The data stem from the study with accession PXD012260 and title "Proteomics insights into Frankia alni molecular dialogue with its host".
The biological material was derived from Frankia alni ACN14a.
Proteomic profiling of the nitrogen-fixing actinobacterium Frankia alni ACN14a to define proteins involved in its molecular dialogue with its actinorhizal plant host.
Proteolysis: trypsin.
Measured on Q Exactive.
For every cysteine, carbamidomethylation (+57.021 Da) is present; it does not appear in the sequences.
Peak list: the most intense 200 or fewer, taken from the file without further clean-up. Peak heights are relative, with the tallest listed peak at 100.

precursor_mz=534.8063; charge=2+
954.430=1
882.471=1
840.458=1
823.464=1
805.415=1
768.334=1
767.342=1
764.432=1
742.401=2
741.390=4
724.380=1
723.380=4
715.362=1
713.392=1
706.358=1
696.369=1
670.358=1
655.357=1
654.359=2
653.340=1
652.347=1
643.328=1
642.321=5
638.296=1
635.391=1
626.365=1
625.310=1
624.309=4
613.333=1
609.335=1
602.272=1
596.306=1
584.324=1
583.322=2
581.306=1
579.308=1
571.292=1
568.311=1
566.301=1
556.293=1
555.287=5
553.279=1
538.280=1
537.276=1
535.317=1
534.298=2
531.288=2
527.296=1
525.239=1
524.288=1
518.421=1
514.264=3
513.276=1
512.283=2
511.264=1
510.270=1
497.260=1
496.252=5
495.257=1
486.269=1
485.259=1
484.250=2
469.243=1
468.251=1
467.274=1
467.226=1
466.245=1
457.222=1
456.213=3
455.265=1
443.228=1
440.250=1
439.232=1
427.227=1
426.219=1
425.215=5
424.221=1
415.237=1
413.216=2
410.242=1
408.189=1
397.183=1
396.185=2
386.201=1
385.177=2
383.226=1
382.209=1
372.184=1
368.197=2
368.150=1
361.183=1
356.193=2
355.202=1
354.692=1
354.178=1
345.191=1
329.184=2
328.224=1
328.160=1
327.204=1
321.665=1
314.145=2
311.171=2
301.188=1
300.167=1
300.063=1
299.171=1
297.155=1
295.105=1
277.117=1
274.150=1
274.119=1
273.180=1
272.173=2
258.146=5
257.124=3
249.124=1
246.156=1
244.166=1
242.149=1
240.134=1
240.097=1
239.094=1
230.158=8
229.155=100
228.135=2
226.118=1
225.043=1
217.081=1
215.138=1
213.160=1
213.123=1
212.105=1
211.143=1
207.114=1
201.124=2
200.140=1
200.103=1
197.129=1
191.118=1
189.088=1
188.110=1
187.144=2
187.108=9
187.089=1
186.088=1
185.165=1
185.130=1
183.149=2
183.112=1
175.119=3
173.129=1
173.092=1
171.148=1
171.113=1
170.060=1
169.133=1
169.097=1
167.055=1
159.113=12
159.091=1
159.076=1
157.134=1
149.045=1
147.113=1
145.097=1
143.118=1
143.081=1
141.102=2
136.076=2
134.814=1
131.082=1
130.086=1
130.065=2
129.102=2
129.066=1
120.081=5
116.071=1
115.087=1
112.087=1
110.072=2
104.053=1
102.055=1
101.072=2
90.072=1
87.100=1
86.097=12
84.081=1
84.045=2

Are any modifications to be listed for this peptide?
None.

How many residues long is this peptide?
Length: 12 residues.

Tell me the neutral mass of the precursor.
First m/z − 1.00728, then × 2: 1067.598 Da.

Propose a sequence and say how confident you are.
1. SVAAGGAQVVPL (almost certain)

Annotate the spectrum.
229.155 y2, 328.224 y3, 187.108 b2, 258.146 b3, 329.184 b4, 386.201 b5, 443.228 b6, 514.264 b7, 642.321 b8, 741.390 b9, 840.458 b10, 211.143 y2-H2O, 169.097 b2-H2O, 240.134 b3-H2O, 311.171 b4-H2O, 368.197 b5-H2O, 425.215 b6-H2O, 496.252 b7-H2O, 624.309 b8-H2O, 723.380 b9-H2O, 159.113 a2, 301.188 a4, 486.269 a7, 713.392 a9, 115.087 int AA-CO, 129.066 int AG, 143.081 int AA, 143.118 int VA-CO, 169.133 int VP-CO, 171.113 int VA, 186.088 int AGG, 197.129 int VP, 200.103 int AQ, 200.140 int QV-CO, 228.135 int QV, 242.149 int VAA, 257.124 int GAQ, 299.171 int AQV, 314.145 int GGAQ, 327.204 int QVV, 356.193 int GAQV, 84.045 imm(Q-NH3), 86.097 imm(L/I), 101.072 imm(Q), 87.100 imm(L/I) 13C, 188.110 b2 13C, 230.158 y2 13C, 426.219 b6-H2O 13C, 497.260 b7-H2O 13C, 625.310 b8-H2O 13C, 643.328 b8 13C, 724.380 b9-H2O 13C

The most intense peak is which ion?
Assignment for m/z 229.155: y2, i.e. the last 2 residues (PL), charge 1+.

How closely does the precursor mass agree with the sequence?
Error in ppm: +0.5 (calculated m/z 534.8060).

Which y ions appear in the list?
y2 and y3.